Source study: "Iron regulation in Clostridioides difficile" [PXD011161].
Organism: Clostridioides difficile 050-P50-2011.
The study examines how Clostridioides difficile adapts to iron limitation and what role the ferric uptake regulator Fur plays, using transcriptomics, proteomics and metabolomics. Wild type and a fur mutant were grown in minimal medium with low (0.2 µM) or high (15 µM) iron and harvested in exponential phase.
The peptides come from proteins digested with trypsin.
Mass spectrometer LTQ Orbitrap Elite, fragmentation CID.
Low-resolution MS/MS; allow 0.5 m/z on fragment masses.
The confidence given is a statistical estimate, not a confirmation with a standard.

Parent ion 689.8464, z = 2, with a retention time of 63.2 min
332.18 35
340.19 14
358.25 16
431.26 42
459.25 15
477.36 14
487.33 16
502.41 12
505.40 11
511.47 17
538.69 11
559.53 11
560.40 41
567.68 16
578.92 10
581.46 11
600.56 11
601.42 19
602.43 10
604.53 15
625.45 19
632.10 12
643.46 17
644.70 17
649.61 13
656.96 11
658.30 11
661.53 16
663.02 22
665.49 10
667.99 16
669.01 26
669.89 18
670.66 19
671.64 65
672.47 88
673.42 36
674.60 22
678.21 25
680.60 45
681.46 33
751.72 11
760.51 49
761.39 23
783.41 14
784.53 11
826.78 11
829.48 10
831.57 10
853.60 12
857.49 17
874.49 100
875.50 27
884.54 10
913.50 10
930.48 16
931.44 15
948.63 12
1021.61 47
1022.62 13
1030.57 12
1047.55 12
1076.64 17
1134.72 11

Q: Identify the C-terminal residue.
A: The residue is lysine (K).

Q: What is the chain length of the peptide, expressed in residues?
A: The peptide has 12 residues.

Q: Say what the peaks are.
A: y3+ 332.18, b3-H2O+ 340.19, b3+ 358.25, y4+ 431.26, a4+ 477.36, b4-H2O+ 487.33, b4+ 505.40, y9++ 511.47, y5+ 560.40, y11++ 625.45, y6+ 673.42, prec-H2O++ 680.60, y7+ 760.51, y7+ iso1 761.39, y8-NH3+ 857.49, y8+ 874.49, y8+ iso1 875.50, b8-H2O+ 930.48, y9+ 1021.61, y9+ iso1 1022.62, b9+ 1047.55, y10+ 1134.72

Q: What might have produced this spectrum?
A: EDLFNSLEVGQK (very high, 99%)

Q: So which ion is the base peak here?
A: m/z 874.49 is y8+: the last 8 residues (NSLEVGQK), charge 1+.

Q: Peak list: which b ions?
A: b3, b4 and b9.

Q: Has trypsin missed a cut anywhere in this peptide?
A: No missed cleavages.